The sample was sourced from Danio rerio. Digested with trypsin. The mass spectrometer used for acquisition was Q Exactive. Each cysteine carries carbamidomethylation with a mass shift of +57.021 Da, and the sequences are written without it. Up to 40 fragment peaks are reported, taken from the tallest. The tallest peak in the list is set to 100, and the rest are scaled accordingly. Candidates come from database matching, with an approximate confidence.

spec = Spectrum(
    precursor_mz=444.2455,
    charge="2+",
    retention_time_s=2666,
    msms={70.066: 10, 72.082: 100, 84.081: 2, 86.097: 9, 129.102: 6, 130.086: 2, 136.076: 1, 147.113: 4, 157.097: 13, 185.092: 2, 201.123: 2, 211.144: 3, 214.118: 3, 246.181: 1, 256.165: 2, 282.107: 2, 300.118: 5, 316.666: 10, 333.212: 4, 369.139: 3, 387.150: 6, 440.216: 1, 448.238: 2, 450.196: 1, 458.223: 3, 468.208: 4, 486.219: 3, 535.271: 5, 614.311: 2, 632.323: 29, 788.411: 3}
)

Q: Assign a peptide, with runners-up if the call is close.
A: VGVPSDSVK
Reliability: near certain
Competing matches: none found

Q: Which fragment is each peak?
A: imm(V) at 72.08; y6 at 632.32; b2 at 157.10; imm(P) at 70.07; y6^2 at 316.67; int(PSDS) at 387.15; a2 at 129.10; y5 at 535.27; int(PSD) at 300.12; y1 at 147.11; y3 at 333.21; y8 at 788.41; int(PSDSV) at 486.22; int(PSD-18) at 282.11; y6-18 at 614.31; b3 at 256.17; y4 at 448.24; int(PS) at 185.09; y1-17 at 130.09; imm(K-17) at 84.08; y2 at 246.18

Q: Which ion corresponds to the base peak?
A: The peak at m/z 72.082 belongs to imm(V), i.e. the immonium ion of valine.